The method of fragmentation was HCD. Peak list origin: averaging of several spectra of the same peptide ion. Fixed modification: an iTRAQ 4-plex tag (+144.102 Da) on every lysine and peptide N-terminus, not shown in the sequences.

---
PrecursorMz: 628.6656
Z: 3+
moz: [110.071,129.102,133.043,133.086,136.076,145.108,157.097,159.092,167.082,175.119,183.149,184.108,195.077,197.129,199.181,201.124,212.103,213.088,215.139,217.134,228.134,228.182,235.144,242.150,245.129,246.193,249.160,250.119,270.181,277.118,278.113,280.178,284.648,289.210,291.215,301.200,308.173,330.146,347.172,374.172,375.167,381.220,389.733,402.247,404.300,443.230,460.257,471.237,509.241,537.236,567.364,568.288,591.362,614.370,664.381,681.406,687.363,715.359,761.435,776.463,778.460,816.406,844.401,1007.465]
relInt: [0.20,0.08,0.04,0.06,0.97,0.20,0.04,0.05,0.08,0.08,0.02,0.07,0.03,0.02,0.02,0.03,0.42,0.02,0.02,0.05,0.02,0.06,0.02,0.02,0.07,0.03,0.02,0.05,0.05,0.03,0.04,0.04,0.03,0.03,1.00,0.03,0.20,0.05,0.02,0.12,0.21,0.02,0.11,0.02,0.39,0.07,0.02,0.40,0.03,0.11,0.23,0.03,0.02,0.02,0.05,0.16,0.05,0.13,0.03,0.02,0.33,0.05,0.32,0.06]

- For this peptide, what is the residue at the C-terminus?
  Residue: lysine (K).

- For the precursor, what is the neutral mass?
  1882.975 Da, found by subtracting 1.00728 from the m/z and multiplying the difference by 3.

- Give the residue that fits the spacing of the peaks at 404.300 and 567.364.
  With a residue mass of 163.063, tyrosine (Y) matches the gap of 163.064.

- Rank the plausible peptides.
  YYPFEYVPNYIK 0.99

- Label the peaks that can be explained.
  immonium Y = 136.076, intact tag = 145.108, int. PN-CO = 184.108, int. VP = 197.129, int. PN = 212.103, int. PF-CO = 217.134, int. PF = 245.129, int. NY-CO = 250.119, int. FE = 277.118, int. NY = 278.113, a1 = 280.178, y1 = 291.215, b1 = 308.173, int. PFE = 374.172, int. PNY = 375.167, y5-NH3^2 = 381.220, y5^2 = 389.733, y2 = 404.300, b2 = 471.237, int. YPFE = 537.236, y3 = 567.364, b3 = 568.288, y4-NH3 = 664.381, y4 = 681.406, a4 = 687.363, b4 = 715.359, y5-NH3 = 761.435, y5 = 778.460, a5 = 816.406, b5 = 844.401, b6 = 1007.465

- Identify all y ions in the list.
  y1, y2, y3, y4 and y5.

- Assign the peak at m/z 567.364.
  The identity of the m/z 567.364 peak is y3: the last 3 residues (YIK), charge 1+.

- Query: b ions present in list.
  b1, b2, b3, b4, b5 and b6.